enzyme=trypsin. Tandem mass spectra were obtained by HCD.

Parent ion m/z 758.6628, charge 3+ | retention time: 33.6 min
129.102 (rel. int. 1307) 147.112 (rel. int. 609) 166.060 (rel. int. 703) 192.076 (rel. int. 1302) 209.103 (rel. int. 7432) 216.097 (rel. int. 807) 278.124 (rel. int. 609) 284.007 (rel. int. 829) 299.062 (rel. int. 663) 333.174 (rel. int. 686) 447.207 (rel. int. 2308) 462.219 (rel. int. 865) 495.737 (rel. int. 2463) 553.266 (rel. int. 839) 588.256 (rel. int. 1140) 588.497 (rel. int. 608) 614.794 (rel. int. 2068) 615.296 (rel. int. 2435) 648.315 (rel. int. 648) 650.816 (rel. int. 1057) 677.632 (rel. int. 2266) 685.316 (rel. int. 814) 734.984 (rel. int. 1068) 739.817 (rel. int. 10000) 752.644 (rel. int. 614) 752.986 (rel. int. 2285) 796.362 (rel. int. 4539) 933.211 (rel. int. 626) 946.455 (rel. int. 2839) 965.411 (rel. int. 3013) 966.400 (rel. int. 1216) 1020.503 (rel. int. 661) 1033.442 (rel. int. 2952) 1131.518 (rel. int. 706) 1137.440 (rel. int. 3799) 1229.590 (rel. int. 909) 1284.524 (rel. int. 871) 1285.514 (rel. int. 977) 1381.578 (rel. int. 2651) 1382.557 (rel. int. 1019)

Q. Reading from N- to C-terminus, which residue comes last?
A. Lysine, written K.

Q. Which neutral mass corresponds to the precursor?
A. 2272.967 Da, the result of (m/z minus 1.00728) times 3.

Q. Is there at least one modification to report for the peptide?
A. Nope.

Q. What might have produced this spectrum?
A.
- AHSEKDQPPFGDSDDSVEADK 99%

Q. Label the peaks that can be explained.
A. 739.817: y14++; 209.103: b2; 796.362: b7; 1137.440: y11; 965.411: y9; 1033.442: y19++; 1381.578: y13; 495.737: b9++; 447.207: b8++; 752.986: prec-NH3+++; 129.102: y1-H2O; 734.984: y20+++; 1284.524: y12; 462.219: y4; 553.266: b5; 333.174: y3; 648.315: y6; 278.124: b3-H2O; 147.112: y1